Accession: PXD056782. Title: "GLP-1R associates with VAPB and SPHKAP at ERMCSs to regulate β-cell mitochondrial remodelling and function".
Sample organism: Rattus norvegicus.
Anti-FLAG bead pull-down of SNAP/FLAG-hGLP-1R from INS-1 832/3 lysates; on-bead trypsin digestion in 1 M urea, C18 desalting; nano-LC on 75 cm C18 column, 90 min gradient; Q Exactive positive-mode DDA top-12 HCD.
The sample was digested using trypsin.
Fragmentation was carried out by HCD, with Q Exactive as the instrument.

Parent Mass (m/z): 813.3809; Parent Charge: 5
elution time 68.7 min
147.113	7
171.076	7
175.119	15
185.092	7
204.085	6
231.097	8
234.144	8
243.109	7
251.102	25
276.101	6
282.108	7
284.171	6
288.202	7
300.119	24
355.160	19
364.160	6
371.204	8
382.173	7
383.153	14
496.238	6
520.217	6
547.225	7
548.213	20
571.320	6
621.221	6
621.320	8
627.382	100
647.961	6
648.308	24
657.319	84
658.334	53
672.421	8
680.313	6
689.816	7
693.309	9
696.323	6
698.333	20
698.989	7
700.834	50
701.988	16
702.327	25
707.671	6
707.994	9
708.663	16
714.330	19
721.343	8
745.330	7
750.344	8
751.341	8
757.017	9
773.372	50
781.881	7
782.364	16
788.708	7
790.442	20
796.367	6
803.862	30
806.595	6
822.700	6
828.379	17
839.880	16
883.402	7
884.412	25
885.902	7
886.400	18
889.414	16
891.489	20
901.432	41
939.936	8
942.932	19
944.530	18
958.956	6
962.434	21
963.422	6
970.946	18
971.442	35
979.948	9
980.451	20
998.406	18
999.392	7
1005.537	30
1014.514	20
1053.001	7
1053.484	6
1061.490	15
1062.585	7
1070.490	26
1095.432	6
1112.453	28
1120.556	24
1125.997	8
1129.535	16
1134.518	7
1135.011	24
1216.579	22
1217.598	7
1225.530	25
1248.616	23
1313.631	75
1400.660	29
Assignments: 147.113 [y1] | 185.092 [internal SP] | 231.097 [internal TE] | 251.102 [internal YS] | 276.101 [internal AGM[Oxidation]] | 282.108 [internal SPD-H2O] | 284.171 [y2] | 300.119 [internal SPD] | 371.204 [y3] | 382.173 [b7²⁺] | 547.225 [b5-H2O] | 548.213 [b5-NH3] | 571.320 [y5] | 648.308 [y12-H2O²⁺] | 657.319 [y12²⁺] | 700.834 [y13²⁺] | 702.327 [y19³⁺] | 714.330 [b14-NH3²⁺] | 721.343 [y20³⁺] | 745.330 [b7-H2O] | 773.372 [y7] | 782.364 [y14²⁺] | 839.880 [y15²⁺] | 884.412 [y8-NH3] | 885.902 [b17-NH3²⁺] | 889.414 [y16²⁺] | 901.432 [y8] | 942.932 [b18-NH3²⁺] | 970.946 [b19-H2O²⁺] | 971.442 [b19-NH3²⁺] | 979.948 [b19²⁺] | 980.451 [b19²⁺ M+1] | 1014.514 [y9] | 1053.001 [y19²⁺] | 1070.490 [b21-NH3²⁺] | 1129.535 [y10] | 1134.518 [y32³⁺] | 1135.011 [b22-NH3²⁺] | 1216.579 [y11] | 1313.631 [y12] | 1400.660 [y13]
Candidate sequences:
#1 QSPDHPTVGAGM[Oxidation]LHITENGPTEVDYSPSDIQDSSLSHK (confidence 90%)
Molecular formula: C171H264N48O65S
Intensity explained: 51%
Bond coverage: 18 of 37
Organism: Rattus norvegicus
Precursor neutral mass: 4061.868 Da
Order not fixed by the main ion series: Q1-P6, V8-N18, P20-E22, D32-S33, S34-L35